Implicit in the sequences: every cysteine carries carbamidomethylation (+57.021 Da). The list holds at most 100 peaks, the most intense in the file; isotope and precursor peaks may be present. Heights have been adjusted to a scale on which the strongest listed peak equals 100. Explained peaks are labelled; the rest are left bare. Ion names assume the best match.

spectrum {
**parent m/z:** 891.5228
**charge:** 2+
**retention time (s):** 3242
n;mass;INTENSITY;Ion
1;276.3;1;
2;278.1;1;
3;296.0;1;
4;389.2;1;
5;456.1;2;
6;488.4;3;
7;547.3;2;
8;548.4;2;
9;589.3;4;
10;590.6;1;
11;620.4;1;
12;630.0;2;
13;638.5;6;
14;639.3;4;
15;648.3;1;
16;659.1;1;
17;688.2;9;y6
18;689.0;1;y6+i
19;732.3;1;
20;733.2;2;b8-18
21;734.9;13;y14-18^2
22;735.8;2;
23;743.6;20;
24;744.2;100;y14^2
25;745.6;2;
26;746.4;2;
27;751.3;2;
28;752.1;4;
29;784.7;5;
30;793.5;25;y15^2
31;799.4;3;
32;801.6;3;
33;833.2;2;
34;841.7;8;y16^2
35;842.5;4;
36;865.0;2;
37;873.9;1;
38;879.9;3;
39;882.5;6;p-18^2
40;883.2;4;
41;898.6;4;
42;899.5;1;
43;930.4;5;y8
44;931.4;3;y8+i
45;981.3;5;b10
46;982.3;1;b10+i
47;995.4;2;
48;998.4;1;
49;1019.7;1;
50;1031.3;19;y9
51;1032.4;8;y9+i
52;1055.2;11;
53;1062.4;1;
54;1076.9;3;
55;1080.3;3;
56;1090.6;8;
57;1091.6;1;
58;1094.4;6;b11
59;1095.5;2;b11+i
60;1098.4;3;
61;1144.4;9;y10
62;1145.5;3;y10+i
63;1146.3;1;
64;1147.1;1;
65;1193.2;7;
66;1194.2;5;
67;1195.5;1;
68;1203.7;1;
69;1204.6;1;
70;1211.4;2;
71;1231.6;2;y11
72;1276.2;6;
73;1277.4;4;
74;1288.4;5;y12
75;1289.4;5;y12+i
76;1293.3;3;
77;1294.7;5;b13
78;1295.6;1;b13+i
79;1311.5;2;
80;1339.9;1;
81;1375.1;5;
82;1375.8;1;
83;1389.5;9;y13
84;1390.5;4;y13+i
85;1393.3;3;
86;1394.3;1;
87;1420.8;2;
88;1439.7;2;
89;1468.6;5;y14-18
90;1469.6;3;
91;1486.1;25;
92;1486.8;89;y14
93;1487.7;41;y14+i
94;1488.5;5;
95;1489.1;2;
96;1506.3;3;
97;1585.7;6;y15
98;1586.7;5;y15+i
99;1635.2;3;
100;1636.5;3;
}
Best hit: VPVPTGSLTELVTVLEK (almost certain)
Calculated mass: 1781.0186 Da
Measured neutral mass: 1781.031 Da

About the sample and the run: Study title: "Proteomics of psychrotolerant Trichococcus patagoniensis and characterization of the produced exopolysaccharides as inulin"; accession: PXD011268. Biological source: Trichococcus patagoniensis. Recorded for this sample: strain: DSM 18806T; material: cells; treatment: growth at 30 °C; extract: French press lysate, in-gel tryptic digest; fraction: gel slice b. enzyme=trypsin. Setup: LTQ Orbitrap, CID. MS2 resolution: low (0.5 m/z tolerance).